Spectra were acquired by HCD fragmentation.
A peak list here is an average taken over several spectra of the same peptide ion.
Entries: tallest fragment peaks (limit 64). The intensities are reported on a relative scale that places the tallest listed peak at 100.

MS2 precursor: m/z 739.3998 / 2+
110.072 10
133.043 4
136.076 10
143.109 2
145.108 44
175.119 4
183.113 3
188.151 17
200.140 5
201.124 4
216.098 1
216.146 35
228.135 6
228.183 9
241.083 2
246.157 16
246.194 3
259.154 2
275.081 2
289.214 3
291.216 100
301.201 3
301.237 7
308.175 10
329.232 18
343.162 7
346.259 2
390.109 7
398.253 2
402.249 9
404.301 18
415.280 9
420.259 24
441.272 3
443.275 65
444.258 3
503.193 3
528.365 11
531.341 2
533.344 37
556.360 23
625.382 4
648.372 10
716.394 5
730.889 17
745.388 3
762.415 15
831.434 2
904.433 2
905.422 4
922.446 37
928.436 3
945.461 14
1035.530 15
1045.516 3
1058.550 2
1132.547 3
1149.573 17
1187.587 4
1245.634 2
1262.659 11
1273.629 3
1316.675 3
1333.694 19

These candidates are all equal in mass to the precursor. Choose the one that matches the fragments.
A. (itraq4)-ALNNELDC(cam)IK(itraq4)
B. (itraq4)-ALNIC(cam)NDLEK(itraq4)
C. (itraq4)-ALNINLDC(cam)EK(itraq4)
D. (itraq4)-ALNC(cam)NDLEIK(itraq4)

B. In terms of matched b and y ions, the counts are 9 for A, 17 for B, 12 for C and 11 for D.

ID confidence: 99%
Peak assignments: 133.043 [imm(C(cam))], 145.108 [intact tag], 188.151 [a1+], 200.140 [internal LN-CO], 216.146 [b1+], 228.135 [internal LN], 275.081 [internal C(cam)N], 291.216 [y1+], 301.237 [a2+], 329.232 [b2+], 343.162 [internal NDL], 390.109 [internal C(cam)ND], 402.249 [y2-H2O+], 415.280 [a3+], 420.259 [y2+], 443.275 [b3+], 503.193 [internal IC(cam)ND], 528.365 [a4+], 533.344 [y3+], 556.360 [b4+], 648.372 [y4+], 716.394 [b5+], 730.889 [p-NH3++], 745.388 [y5-NH3+], 762.415 [y5+], 904.433 [y6-H2O+], 905.422 [y6-NH3+], 922.446 [y6+], 928.436 [b7-NH3+], 945.461 [b7+], 1035.530 [y7+], 1058.550 [b8+], 1132.547 [y8-NH3+], 1149.573 [y8+], 1187.587 [b9+], 1245.634 [y9-NH3+], 1262.659 [y9+]